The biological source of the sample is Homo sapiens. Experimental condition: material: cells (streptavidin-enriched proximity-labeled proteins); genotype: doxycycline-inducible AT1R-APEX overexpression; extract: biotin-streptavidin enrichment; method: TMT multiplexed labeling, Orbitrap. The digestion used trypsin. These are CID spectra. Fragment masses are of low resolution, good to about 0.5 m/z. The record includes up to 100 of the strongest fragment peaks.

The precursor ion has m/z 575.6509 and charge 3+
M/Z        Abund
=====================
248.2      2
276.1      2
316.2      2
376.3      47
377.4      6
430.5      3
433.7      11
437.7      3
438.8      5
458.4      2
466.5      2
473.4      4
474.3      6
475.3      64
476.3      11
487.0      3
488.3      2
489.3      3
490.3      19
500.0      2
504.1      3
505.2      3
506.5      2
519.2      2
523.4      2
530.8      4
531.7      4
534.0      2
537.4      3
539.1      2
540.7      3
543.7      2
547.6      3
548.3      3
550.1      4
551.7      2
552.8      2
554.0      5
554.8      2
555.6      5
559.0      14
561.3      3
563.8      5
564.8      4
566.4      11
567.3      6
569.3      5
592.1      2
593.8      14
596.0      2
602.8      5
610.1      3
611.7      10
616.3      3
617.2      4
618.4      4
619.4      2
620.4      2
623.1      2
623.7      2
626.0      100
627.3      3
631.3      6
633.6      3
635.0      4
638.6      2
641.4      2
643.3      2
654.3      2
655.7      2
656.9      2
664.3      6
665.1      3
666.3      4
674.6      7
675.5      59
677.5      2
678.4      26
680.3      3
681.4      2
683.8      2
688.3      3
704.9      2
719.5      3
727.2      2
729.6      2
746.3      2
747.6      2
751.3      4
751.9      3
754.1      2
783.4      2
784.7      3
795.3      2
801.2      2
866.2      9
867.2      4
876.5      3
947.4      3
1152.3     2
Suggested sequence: [TMT6plex]-C[Carbamidomethyl]FEEALDGVVK[TMT6plex]
Confidence: 90%
Mods: a TMT 6/10/11-plex tag on the N-terminus, carbamidomethylation on C1 and a TMT 6/10/11-plex tag on K11
Calculated mass: 1723.9221 Da
Error: +5.1 ppm
Intensity explained: 53%
Backbone bonds with an ion: 7 of 10
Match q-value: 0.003
Organism: Homo sapiens
Measured neutral mass: 1723.931 Da
Cleavage: one end was not made by the enzyme
Peak assignments: 376.3 -> y1, 377.4 -> y1 13C, 433.7 -> b5^2+, 475.3 -> y2, 476.3 -> y2 13C, 490.3 -> b6^2+, 537.4 -> b2, 626.0 -> b9^2+, 631.3 -> y4, 675.5 -> b10^2+, 746.3 -> y5, 795.3 -> b4, 866.2 -> b5, 867.2 -> b5 13C